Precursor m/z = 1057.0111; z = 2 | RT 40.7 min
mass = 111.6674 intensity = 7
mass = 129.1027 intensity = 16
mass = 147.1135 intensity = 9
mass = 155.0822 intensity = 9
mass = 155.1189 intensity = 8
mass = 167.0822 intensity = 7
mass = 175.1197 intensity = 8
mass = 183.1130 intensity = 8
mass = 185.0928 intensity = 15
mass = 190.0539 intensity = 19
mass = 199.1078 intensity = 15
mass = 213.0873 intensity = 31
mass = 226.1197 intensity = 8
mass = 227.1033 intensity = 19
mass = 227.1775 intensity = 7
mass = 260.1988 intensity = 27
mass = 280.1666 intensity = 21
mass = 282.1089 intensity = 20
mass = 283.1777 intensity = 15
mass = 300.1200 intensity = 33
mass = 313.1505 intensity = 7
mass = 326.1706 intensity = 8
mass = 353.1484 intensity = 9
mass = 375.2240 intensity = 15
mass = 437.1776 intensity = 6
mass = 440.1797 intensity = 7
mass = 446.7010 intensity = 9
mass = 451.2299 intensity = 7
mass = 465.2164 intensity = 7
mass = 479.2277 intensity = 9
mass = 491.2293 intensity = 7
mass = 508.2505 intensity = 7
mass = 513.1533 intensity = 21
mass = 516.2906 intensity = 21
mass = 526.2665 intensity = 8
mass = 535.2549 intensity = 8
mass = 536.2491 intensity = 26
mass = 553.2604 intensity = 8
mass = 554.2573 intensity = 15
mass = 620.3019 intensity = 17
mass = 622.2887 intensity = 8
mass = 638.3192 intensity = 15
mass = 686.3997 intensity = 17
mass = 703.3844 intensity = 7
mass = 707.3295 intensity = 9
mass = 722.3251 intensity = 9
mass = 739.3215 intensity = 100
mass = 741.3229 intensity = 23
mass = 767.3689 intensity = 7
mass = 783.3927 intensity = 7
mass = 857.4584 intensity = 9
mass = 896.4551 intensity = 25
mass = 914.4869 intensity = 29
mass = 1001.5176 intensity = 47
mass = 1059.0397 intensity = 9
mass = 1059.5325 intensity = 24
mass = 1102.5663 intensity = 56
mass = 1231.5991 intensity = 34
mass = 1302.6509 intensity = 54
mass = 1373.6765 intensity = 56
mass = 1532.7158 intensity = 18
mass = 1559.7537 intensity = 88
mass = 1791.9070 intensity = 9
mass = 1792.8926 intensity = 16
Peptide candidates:
#1 AGDGPGVWAAETSGGNGLGAAAAR, probability 90%
Modifications: none
Elemental formula: C88H137N29O32
Share of listed intensity explained: 40%
Cleavages seen: 11 of 23
Measured neutral mass: 2112.008 Da
Peak identities: 175.1197 y_1, 437.1776 b_6-18, 516.2906 y_6, 526.2665 a_7, 536.2491 b_7-18, 554.2573 b_7, 686.3997 y_8, 722.3251 b_8-18, 857.4584 y_10, 914.4869 y_11, 1001.5176 y_12, 1102.5663 y_13, 1231.5991 y_14, 1302.6509 y_15, 1373.6765 y_16, 1559.7537 y_17

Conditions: The biological material was derived from Homo sapiens. Which fragmentation method? HCD.